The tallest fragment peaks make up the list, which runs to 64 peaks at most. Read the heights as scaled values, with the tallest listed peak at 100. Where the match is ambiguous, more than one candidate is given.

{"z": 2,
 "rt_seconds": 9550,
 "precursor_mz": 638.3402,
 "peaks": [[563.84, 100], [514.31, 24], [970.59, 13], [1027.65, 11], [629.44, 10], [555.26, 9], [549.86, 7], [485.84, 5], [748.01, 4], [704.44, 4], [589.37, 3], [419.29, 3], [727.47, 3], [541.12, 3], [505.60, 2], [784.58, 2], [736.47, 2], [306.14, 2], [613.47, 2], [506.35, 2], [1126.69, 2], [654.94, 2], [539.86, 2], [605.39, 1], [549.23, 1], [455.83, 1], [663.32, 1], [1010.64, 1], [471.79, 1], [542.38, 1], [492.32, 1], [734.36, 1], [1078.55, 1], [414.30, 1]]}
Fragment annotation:
306.14  y3
492.32  y4
414.30  b2
542.38  b3
613.47  b4
727.47  b5
784.58  b6
970.59  b7
1027.65  b8
1126.69  b9
514.31  a3
629.44  precursor-18(2+)
Best hit: [TMT6plex]-LAQANGWGVM 99%
Mods: a TMT 6/10/11-plex tag on the N-terminus | Chemical formula: C54[13C]4H91N14[15N]O15S | Monoisotopic mass: 1274.6644 Da | Error: +1.1 ppm | Matched intensity: 31% | Bonds covered: 8 of 9 | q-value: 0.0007 | From protein: Alpha-enolase (ENO1, P06733) | Residues: 359-368 | Organism: Homo sapiens | Precursor neutral mass: 1274.666 Da | Order taken from the database: L1-A2

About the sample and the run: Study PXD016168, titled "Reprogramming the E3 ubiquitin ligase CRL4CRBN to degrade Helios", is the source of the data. Sample origin: Homo sapiens. Conditions of this sample: run type: fraction series; strain: Jurkat; material: cells; health: T-cell acute lymphoblastic leukemia cell line; time: 4 hours; tmt channels: vehicle (DMSO) x3, ALV1 1 µM, ALV2 1 µM; fraction: 14. The protease used was trypsin. Spectra were recorded on Orbitrap Fusion Lumos using CID fragmentation. The fragment scans are low resolution (about ±0.5 m/z).